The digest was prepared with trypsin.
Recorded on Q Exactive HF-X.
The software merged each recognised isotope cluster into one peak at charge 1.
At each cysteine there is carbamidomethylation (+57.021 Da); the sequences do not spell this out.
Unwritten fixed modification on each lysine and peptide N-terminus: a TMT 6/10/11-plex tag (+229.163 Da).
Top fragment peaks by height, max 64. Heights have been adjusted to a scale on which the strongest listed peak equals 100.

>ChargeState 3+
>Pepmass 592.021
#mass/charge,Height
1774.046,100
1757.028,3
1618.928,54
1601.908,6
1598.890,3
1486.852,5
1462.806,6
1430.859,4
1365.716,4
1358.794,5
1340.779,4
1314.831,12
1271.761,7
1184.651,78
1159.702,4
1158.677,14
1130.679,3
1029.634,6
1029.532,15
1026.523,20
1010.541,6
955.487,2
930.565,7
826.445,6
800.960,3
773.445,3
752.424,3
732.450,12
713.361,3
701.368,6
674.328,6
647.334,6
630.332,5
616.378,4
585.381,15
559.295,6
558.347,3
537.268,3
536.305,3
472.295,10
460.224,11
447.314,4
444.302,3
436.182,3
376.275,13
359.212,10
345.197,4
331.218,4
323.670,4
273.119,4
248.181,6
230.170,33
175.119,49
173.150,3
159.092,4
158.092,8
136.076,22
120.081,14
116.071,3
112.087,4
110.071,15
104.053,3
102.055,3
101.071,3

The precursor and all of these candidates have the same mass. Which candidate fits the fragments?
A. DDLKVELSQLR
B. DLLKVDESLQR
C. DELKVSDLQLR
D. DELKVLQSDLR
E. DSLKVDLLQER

A

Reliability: secure
Fragment ions: {"175.119": "y(1)", "616.378": "y(5)", "1314.831": "y(9)", "345.197": "b(1)", "460.224": "b(2)", "930.565": "b(4)", "1029.634": "b(5)", "1158.677": "b(6)", "1271.761": "b(7)", "1358.794": "b(8)", "1486.852": "b(9)", "158.092": "y(1)-17", "1340.779": "b(8)-18", "1130.679": "a(6)", "1774.046": "precursor", "101.071": "immonium Q", "102.055": "immonium E", "112.087": "immonium R-17", "230.170": "cleaved tag"}